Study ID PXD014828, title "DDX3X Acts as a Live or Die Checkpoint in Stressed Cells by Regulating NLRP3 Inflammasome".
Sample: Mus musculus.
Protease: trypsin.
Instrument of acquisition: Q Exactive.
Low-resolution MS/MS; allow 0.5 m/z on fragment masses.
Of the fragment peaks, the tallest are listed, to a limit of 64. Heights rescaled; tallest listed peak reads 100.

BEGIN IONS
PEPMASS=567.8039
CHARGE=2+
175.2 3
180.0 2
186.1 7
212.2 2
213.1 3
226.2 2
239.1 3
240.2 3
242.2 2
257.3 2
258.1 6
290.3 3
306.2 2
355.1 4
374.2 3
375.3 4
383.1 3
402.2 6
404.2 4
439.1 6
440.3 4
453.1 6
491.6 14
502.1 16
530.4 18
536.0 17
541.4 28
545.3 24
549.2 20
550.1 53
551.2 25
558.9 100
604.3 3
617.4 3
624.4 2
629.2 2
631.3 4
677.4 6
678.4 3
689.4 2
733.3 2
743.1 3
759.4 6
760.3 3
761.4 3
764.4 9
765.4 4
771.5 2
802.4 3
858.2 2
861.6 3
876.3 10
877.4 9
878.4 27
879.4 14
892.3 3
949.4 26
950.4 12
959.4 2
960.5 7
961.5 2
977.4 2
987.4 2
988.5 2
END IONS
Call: (+57.02)-KANSFQQVR - 0.60 / K(+57.02)ANSFQQVR - 0.30
Positional isomers that this scan does not fully resolve.
Protein match: High affinity immunoglobulin gamma Fc receptor I (Fcgr1, P26151)
Protein's organism: Mus musculus
Neutral mass: 1133.593 Da
Assigned peaks, assuming the first: y1 = 175.2, b1 = 186.1, b2-H2O = 239.1, b2-NH3 = 240.2, y3 = 402.2, y4 = 530.4, p-H2O++ = 558.9, y5 = 677.4, y5 isotope = 678.4, b6 = 733.3, y6 = 764.4, y6 isotope = 765.4, y7 = 878.4, y7 isotope = 879.4, y8 = 949.4, y8 isotope = 950.4, b8 = 960.5, b8 isotope = 961.5